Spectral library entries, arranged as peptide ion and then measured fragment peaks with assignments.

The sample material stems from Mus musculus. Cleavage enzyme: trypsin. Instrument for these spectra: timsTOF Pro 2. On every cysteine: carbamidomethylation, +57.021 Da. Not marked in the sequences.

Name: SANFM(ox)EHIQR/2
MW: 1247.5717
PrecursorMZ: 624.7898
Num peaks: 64
231.096 44
284.123 20
301.149 20
302.134 19
303.173 18
303.181 19 y2
311.167 17
331.193 28
331.202 23
341.138 23
369.191 26
380.192 19
383.200 18
386.208 19
387.192 28
392.195 26
403.180 21
409.148 19
416.263 44 y3
437.242 20
452.146 17
456.737 38 y7-CH4SO++
470.744 15
487.204 32
488.734 18 y7++
497.239 19
507.721 18
513.756 16
529.734 17
534.783 17
535.307 16 y4-H2O
543.271 43
545.743 17
549.276 20 y9-CH4SO++
553.319 28 y4
564.308 16
578.754 20
581.279 17 y9++
584.290 16
587.263 29
592.791 24 parent-CH4SO++
604.302 18
614.313 17
616.774 16
678.288 16
682.362 100 y5
692.344 39
733.342 16
733.359 20
739.357 17
741.336 16
761.342 25
765.394 26 y6-CH4SO
766.400 27
829.390 31 y6
846.436 45
848.436 21
912.471 40 y7-CH4SO
937.449 18
976.462 25 y7
1006.485 20
1009.479 32
1018.496 27
1048.450 17
Estimated confidence: 99%